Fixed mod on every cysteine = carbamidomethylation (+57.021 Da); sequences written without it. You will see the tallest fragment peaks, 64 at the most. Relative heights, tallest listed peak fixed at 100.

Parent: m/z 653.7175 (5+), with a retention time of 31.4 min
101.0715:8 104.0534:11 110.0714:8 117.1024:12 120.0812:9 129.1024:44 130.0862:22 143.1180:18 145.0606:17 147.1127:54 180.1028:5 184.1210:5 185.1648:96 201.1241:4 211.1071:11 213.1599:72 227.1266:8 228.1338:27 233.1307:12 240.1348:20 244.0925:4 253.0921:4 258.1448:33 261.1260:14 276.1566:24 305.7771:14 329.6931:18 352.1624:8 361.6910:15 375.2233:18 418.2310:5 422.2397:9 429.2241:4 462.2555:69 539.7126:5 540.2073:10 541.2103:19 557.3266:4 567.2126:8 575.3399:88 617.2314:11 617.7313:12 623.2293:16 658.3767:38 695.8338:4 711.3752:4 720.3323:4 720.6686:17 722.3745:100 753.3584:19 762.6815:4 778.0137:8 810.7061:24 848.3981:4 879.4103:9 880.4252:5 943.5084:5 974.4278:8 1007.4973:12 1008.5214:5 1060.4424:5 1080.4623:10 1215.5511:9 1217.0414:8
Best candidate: VLVDHFGYTKDDKHEQDMVN(+0.98)GIM(+15.99)LSVEK (moderate, 80%)
Measured neutral mass: 3263.551 Da
Explained peaks: {"imm(Q)": 101.0715, "imm(M)": 104.0534, "imm(H)": 110.0714, "imm(F)": 120.0812, "y1-H2O": 129.1024, "y1-NH3": 130.0862, "y1": 147.1127, "a2": 185.1648, "internal LS": 201.1241, "b2": 213.1599, "internal IM(+15.99)-CO": 233.1307, "internal QD": 244.0925, "internal DH": 253.0921, "y2-H2O": 258.1448, "internal IM(+15.99)": 261.1260, "y2": 276.1566, "y6-CH4SO^2+": 329.6931, "internal VDH": 352.1624, "y6^2+": 361.6910, "y3": 375.2233, "y7^2+": 418.2310, "y4": 462.2555, "y5-H2O": 557.3266, "y5": 575.3399, "y6-CH4SO": 658.3767, "b12^2+": 695.8338, "b6": 711.3752, "b18^3+": 720.3323, "y6": 722.3745, "b19^3+": 753.3584, "b21^3+": 810.7061, "b22^3+": 848.3981, "y9-CH4SO": 943.5084, "y9": 1007.4973, "b21^2+": 1215.5511}

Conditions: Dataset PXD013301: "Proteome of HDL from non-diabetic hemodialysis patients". The sample was sourced from Homo sapiens. The study characterises the protein composition of HDL particles isolated from plasma of non-diabetic hemodialysis patients and compares it with HDL from healthy potential kidney donors. Label-free quantification identifies HDL proteins that are more or less abundant in hemodialysis patients. Sample conditions: material: HDL from plasma; clinical group: hemodialysis, non-diabetic. The proteins underwent trypsin digestion. Instrument of acquisition: Q Exactive.